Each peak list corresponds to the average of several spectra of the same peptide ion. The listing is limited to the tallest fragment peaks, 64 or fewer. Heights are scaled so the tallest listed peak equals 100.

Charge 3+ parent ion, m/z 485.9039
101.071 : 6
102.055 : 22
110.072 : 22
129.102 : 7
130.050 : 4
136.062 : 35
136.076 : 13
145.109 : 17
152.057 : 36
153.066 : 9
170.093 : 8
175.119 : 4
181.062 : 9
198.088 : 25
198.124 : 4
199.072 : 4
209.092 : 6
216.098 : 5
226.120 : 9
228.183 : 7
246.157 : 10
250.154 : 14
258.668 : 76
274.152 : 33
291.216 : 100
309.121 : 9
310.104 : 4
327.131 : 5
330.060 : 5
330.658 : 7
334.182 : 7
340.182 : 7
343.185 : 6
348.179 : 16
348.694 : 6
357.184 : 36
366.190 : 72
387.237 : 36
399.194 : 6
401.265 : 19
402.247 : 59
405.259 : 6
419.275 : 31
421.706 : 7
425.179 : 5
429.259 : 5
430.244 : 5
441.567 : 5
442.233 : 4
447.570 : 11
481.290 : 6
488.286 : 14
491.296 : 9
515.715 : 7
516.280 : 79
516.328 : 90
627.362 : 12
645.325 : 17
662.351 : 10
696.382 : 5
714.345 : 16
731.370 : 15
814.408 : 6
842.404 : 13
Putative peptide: (+144.10)-ELEES(+79.97)QPQK(+144.10) (secure, 99%)
PTMs: an iTRAQ 4-plex tag on the N-terminus, phosphorylation on S5 and an iTRAQ 4-plex tag on K9 | Chemical formula: C53[13C]6H99N14[15N]2O24P | Explained intensity: 58% | Bonds covered: 7 of 8
Peak identities:
ion	m/z
y1	291.216
y3	516.328
b3	516.280
y3^2	258.668
y2-17	402.247
b2	387.237
b1	274.152
y2	419.275
Imm-E	102.055
y2-18	401.265
intact tag	145.109
b4	645.325
b5-98	714.345
y3-17^2	250.154
a3	488.286
b6-98	842.404
y4-17	627.362
a1	246.157
int QP	226.120
Imm-Q	101.071
int QP-28	198.124

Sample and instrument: This sample is of Plasmodium falciparum origin. Method used for fragmentation: HCD.